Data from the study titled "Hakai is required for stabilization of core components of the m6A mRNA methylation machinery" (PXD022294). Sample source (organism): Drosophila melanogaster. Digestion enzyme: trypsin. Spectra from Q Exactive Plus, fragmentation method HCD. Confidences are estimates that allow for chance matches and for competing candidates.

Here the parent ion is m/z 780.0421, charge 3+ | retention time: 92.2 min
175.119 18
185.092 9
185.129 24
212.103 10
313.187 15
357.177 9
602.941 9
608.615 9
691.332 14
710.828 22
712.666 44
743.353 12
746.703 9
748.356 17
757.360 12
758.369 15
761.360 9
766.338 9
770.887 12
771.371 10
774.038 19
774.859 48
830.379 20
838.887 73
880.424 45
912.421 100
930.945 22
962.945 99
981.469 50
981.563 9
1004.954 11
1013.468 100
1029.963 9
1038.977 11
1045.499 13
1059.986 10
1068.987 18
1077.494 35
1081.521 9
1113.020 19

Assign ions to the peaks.
- y1, 175.12
- b2, 185.13
- b3, 313.19
- y11++, 710.83
- y12-NH3++, 766.34
- prec-H2O+++, 774.04
- y12++, 774.86
- y13-NH3++, 830.38
- y13++, 838.89
- y14-CH4SO++, 880.42
- y14++, 912.42
- y15-CH4SO++, 930.95
- y15++, 962.95
- y16-CH4SO++, 981.47
- y16-NH3++, 1004.95
- y16++, 1013.47
- y17-CH4SO++, 1045.50
- y17-NH3++, 1068.99
- y17++, 1077.49
- y18++, 1113.02

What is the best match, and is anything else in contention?
* LAQTTFQQNQAEIEEM(ox)RER - very high

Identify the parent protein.
LD32453p (Q4QQB8), residues 742 to 760; number of other genes with the same peptide: 1.

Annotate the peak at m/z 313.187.
The peak at m/z 313.187 is b3: the first 3 residues (LAQ), charge 1+.

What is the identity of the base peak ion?
What appears at m/z 912.421 is y14++, namely the last 14 residues (FQQNQAEIEEMRER), charge 2+.